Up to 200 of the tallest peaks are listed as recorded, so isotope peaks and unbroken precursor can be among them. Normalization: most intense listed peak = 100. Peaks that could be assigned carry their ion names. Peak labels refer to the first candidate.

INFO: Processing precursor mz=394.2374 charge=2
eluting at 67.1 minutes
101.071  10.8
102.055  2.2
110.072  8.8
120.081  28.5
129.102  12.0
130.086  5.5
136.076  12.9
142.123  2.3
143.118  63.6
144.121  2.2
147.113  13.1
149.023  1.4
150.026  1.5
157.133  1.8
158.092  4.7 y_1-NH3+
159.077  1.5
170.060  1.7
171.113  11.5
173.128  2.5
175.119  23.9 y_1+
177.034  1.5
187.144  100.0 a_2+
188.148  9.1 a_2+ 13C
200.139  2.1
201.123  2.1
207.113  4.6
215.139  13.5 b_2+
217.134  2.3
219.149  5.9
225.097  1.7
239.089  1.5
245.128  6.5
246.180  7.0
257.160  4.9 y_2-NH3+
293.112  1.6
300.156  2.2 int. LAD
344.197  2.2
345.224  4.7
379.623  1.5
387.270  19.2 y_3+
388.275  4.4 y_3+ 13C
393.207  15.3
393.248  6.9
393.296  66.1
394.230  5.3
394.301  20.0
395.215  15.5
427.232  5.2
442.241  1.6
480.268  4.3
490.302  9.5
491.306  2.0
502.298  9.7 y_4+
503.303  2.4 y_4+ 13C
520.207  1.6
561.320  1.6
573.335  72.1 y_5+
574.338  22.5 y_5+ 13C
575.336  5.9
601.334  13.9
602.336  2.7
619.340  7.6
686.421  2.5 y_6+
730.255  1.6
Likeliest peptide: TLADIVR
Certainty: high, 98%
Modified residues: none
Elemental formula: C34H62N10O11
Calculated mass: 786.4600 Da
Cleavages seen: 5 of 6
Order not shown by the fragments: I5-V6

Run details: The proteins had been digested by trypsin. Instrument used: Q Exactive HF. Fragmentation used: HCD.